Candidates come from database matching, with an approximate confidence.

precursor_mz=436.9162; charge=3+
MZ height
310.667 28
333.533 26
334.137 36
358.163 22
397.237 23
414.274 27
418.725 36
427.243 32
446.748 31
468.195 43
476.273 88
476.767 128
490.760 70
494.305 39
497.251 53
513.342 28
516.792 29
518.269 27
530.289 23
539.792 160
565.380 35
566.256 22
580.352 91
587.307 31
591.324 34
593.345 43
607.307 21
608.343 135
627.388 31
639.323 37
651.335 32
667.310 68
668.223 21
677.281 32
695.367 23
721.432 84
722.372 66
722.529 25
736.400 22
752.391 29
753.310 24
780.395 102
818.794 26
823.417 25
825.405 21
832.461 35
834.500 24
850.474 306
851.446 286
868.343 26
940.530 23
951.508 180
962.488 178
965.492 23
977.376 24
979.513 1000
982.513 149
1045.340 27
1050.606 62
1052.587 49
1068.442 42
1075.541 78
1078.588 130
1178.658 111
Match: KALTGHLEEVVL
Confidence: fairly confident, 85%
Not ruled out: something else - doubtful, 15%
Monoisotopic mass: 1307.7449 Da | Mass error: -13.8 ppm | Organism: Homo sapiens | Termini: one end was not made by the enzyme | Residues whose order the peaks leave open: K1-T4, G5-H6, V11-L12
Labelled peaks: b(9) = 979.51, b(8) = 850.47, b(9)-NH3 = 962.49, b(10) 2+ = 539.79, b(6) = 608.34, b(10) = 1078.59, a(6) = 580.35, b(7) = 721.43, b(8)-H2O = 832.46, b(6)-NH3 = 591.32, b(4) = 414.27, b(4)-NH3 = 397.24

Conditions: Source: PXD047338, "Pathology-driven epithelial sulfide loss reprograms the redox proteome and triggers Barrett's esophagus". Organism: Homo sapiens. Protease used: trypsin. Measurements were performed with timsTOF Pro 2 as the instrument.